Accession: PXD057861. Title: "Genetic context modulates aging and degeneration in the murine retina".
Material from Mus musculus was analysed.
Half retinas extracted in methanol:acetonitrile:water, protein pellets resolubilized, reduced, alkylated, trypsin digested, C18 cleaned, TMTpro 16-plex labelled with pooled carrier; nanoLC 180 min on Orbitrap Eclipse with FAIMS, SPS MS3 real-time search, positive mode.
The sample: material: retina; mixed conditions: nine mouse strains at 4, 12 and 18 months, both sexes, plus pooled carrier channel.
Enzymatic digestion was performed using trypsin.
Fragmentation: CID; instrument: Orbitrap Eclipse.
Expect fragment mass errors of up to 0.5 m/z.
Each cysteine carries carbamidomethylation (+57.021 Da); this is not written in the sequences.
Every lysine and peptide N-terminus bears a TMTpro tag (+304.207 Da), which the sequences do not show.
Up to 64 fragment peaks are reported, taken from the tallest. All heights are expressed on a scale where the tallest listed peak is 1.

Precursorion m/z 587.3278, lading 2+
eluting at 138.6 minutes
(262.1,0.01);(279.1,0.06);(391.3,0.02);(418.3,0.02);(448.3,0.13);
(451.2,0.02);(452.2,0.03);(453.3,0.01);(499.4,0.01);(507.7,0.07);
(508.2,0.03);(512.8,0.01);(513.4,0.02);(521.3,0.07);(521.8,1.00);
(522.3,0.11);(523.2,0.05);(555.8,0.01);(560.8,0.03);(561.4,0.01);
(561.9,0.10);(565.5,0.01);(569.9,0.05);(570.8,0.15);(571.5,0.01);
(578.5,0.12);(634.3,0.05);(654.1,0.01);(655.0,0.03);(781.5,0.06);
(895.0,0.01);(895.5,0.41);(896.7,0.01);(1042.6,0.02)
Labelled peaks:
m/z 279.1: y(2)
m/z 522.3: y(4)-H2O
m/z 578.5: precursor-H2O^2
m/z 634.3: b(3)
m/z 781.5: b(4)
m/z 895.5: b(5)
m/z 896.7: b(5) 13C
Candidate: LTDFNFL (firm, 99%)
Modified residues: only the fixed ones; Theoretical neutral mass: 1172.6402 Da; Explained intensity: 30%; Bond coverage: 3 of 6; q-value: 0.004; Observed mass: 1172.641 Da; Stretches of unproven order: L1-D3, F6-L7